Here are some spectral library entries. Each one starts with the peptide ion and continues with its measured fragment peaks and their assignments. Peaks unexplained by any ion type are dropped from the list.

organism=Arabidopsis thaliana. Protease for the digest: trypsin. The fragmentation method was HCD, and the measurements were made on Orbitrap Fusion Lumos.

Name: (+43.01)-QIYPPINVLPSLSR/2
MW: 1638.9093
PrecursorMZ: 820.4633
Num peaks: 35
136.08 76 imm(Y)
144.08 45 a1
172.07 592 b1
175.12 32 y1
183.15 27 int PI-CO
201.12 14 int SL
211.14 18 int PI
228.13 21 int IN
233.13 22 int YP-CO
257.16 24 a2
261.12 16 int YP
262.15 11 y2
285.16 490 b2
308.20 30 int PPI
325.19 22 int PIN
422.24 31 int PPIN
424.25 19 int PINV
448.22 33 b3
521.31 49 int PPINV
537.34 13 int PINVL
542.29 13 y5-NH3
548.33 46 y10^2
559.32 153 y5
596.86 870 y11^2
634.39 50 int PPINVL
672.40 85 y6
771.47 33 y7
885.52 96 y8
998.60 33 y9
1095.65 204 y10
1174.69 24 y11-H2O
1175.68 58 y11-NH3
1192.71 999 y11
1355.77 100 y12
1468.85 41 y13
Estimated probability: 0.90

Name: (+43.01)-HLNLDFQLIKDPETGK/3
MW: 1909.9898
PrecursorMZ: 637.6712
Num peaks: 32
153.08 246 a1
181.07 327 b1
199.11 100 int PE-CO
200.14 67 int LN-CO
204.13 153 y2
227.10 175 int PE
228.13 120 int LN
276.13 92 int FQ
294.16 118 b2
305.18 342 y3
391.17 206 b3-NH3
504.25 98 b4-NH3
513.27 82 y5-H2O
531.28 999 y5
619.29 230 b5-NH3
632.00 265 prec-NH3^3
646.31 302 y6
682.36 105 b11-NH3^2
752.41 76 y13^2
752.91 84 y13^2 M+1
766.36 81 b6-NH3
774.40 475 y7
783.38 87 b6
809.43 169 y14^2
809.93 184 y14^2 M+1
865.97 144 y15^2
866.47 199 y15^2 M+1
887.49 344 y8
894.41 149 b7-NH3
911.44 81 b7
1000.57 204 y9
1007.49 92 b8-NH3
Estimated probability: 0.90

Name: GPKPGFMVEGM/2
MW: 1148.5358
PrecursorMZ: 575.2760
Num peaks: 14
120.08 999 imm(F)
127.09 219 a2
150.06 722 y1
155.08 301 b2
207.08 611 y2
283.18 178 b3
318.11 223 y3-H2O
433.19 203 int PGFM
566.31 258 b6-H2O
584.32 266 b6
715.36 611 b7
814.43 479 b8
943.47 388 b9
1000.50 170 b10
Estimated probability: 0.99